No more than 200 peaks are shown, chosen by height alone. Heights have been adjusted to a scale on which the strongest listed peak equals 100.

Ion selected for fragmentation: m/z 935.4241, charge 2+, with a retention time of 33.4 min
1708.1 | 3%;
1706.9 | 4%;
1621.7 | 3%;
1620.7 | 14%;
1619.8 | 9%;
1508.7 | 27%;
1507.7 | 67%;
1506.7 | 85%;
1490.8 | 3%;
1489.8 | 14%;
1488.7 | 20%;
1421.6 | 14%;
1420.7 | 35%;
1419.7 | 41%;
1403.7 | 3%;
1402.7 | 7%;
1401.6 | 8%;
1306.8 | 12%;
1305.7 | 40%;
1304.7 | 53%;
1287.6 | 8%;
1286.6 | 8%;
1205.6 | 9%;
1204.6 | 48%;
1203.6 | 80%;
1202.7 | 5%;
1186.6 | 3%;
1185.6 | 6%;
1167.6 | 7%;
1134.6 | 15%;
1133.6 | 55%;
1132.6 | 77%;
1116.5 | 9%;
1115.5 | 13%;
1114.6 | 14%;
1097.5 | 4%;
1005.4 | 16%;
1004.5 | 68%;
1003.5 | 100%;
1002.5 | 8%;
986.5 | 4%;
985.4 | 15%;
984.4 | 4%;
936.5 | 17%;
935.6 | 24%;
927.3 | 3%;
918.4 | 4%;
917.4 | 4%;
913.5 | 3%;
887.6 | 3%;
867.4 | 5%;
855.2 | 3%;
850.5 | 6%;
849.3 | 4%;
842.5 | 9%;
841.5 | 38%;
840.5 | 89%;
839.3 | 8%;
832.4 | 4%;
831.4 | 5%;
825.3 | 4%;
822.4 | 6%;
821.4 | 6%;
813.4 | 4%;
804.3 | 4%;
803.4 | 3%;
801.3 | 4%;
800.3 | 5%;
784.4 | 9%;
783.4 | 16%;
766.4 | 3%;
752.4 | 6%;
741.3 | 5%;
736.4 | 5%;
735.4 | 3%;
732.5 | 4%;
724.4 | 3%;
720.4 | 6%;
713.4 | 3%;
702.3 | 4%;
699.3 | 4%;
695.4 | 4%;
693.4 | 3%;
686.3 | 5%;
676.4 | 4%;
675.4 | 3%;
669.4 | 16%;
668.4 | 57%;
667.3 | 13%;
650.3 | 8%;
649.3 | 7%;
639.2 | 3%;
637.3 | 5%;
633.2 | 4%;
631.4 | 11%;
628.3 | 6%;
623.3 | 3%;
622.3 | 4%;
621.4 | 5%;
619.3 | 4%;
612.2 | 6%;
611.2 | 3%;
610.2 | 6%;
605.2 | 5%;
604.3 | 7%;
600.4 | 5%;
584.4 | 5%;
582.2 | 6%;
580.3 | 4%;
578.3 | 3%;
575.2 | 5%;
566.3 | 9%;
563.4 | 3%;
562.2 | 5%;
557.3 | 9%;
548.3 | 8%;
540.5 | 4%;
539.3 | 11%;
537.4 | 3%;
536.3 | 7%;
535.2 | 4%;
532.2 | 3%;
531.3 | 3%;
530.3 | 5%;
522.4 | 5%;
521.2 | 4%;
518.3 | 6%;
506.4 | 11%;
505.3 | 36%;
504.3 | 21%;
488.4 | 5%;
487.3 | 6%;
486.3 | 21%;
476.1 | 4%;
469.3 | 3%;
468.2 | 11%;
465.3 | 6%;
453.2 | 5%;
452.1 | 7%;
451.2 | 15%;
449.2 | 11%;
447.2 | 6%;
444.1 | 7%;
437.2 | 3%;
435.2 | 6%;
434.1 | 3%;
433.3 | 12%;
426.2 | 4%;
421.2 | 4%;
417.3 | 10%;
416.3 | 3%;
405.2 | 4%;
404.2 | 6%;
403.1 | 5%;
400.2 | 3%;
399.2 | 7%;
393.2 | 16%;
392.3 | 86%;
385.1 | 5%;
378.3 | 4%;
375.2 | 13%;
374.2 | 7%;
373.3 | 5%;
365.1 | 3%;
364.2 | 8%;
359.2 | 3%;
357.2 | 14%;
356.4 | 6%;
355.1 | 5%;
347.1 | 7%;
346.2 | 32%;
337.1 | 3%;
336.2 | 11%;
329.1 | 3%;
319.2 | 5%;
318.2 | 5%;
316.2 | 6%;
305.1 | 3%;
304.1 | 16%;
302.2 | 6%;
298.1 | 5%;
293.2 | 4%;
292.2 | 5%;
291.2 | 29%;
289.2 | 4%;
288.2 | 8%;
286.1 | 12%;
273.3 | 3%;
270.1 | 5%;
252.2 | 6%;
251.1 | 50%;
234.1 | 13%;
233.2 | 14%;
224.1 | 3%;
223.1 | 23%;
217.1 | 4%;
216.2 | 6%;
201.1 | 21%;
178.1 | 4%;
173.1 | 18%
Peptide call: YSISDTAEYGDYITGSK [firm, 99%]
Mass error: +1.1 ppm
Order taken from the database: G15-K17
Ion assignments:
216.2	y2-H2O
223.1	a2
233.2	b2-H2O
251.1	b2
291.2	y3
336.2	a3
346.2	b3-H2O
364.2	b3
374.2	y4-H2O
375.2	y4-NH3
392.3	y4
393.2	y4 M+1
433.3	b4-H2O
434.1	b4-H2O M+1
451.2	b4
505.3	y5
506.4	y5 M+1
548.3	b5-H2O
566.3	b5
649.3	b6-H2O
667.3	b6
668.4	y6
669.4	y6 M+1
720.4	b7-H2O
766.4	y7-NH3
783.4	y7
784.4	y7 M+1
822.4	y8-H2O
840.5	y8
841.5	y8 M+1
867.4	b8
985.4	y9-H2O
1003.5	y9
1004.5	y9 M+1
1114.6	y10-H2O
1132.6	y10
1133.6	y10 M+1
1185.6	y11-H2O
1203.6	y11
1204.6	y11 M+1
1286.6	y12-H2O
1304.7	y12
1305.7	y12 M+1
1419.7	y13
1420.7	y13 M+1
1488.7	y14-H2O
1489.8	y14-H2O M+1
1506.7	y14
1507.7	y14 M+1
1619.8	y15
1706.9	y16

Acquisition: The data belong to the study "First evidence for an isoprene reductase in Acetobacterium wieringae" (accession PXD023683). An anaerobic enrichment culture dominated by Acetobacterium wieringae (with a minor Comamonas sp.) was grown on H2/bicarbonate with or without isoprene to find proteins involved in isoprene reduction to methylbutene. Label-free comparative metaproteomics of replicate cultures from both conditions was combined with metagenome-assembled genomes. The sample: organism: enrichment culture (Acetobacterium wieringae and Comamonas sp.); material: cells; medium: H2/bicarbonate minimal medium; treatment: no isoprene; time: 10 days. The digestion used trypsin. Instrument: Orbitrap Fusion Lumos, HCD. Fragment m/z values are accurate only to about 0.5.